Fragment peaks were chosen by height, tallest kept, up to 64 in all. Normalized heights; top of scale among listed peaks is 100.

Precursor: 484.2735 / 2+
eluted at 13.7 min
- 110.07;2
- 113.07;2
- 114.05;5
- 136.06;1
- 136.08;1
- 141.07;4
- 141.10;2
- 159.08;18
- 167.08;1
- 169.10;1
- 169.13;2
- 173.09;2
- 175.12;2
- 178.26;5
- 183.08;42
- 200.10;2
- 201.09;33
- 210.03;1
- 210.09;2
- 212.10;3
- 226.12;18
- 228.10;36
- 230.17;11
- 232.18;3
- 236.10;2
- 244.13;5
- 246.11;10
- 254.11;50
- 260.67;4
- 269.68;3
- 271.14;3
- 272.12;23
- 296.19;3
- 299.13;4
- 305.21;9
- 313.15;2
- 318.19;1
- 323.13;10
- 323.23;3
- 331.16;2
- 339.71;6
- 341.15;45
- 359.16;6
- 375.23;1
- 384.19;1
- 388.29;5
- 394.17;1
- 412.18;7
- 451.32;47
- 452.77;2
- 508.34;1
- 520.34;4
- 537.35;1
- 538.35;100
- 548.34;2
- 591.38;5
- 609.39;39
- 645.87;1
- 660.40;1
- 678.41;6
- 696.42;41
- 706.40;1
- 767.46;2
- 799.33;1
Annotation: [(451.32, "y(1)+ +K(tmtpro)"), (538.35, "y(2)+ +S"), (609.39, "y(3)+ +A"), (696.42, "y(4)+ +S"), (767.46, "y(5)+ +A"), (114.05, "b(1)+ +(ac)-A"), (201.09, "b(2)+ +S"), (272.12, "b(3)+ +A"), (359.16, "b(4)+ +S"), (520.34, "y(2)-H2O+"), (591.38, "y(3)-H2O+"), (678.41, "y(4)-H2O+"), (339.71, "y(4)-H2O++"), (375.23, "y(5)-H2O++"), (183.08, "b(2)-H2O+"), (254.11, "b(3)-H2O+"), (341.15, "b(4)-H2O+"), (412.18, "b(5)-H2O+"), (173.09, "a(2)+"), (244.13, "a(3)+"), (331.16, "a(4)+"), (141.07, "int. SA-H2O"), (159.08, "int. SA"), (228.10, "int. SAS-H2O"), (246.11, "int. SAS"), (305.21, "cleaved tag")]
Plausible peptides:
#1 (ac)-ASASASK(tmtpro)	very strong, 99%
Molecular formula: C34[13C]7H71N9[15N]2O15
Monoisotopic mass: 966.5307 Da
Cleavages seen: 6 of 6
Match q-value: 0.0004
Neutral mass: 966.532 Da
Order not fixed by the main ion series: none

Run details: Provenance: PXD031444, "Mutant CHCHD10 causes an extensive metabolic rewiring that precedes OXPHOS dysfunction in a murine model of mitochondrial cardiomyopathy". The biological material was derived from Mus musculus. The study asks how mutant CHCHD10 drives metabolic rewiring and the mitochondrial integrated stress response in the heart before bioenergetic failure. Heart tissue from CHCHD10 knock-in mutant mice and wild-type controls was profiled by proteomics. Sample details: material: heart. Proteins were subjected to digestion with trypsin. The instrument was Orbitrap Fusion Lumos, and the fragmentation method was HCD.